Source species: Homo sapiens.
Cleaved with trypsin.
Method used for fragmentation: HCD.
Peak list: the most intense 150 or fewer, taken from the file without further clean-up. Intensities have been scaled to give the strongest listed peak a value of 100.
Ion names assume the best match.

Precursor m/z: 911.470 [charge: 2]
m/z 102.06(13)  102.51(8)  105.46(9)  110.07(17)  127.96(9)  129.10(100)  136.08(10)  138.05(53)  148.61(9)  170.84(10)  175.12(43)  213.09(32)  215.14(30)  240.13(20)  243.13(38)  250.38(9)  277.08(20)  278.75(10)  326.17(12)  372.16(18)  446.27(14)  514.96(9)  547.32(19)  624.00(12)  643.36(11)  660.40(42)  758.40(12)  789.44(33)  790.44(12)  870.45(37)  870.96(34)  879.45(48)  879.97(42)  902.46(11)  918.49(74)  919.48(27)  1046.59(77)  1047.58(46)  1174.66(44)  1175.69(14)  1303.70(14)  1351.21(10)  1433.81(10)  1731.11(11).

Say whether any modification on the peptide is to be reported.
Yes. Mods: oxidation on M3.

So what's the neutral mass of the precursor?
Take the m/z, subtract 1.00728, multiply what remains by 2, and you get 1820.925 Da.

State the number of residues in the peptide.
It contains 15 residues.

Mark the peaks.
1046.59  y_9
918.49  y_8
1174.66  y_10
175.12  y_1
660.40  y_6
243.13  b_2
789.44  y_7
215.14  a_2
919.48  y_8 13C
277.08  internal-M(+15.99)E
547.32  y_5
372.16  b_3-H2O
446.27  y_4
1303.70  y_11
102.06  a_1
790.44  y_7 13C
326.17  b_3-CH4SO
902.46  precursor-H2O^2+
643.36  y_11-H2O^2+

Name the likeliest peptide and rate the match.
1. ELM(+15.99)EEKKEEITGTLR	0.99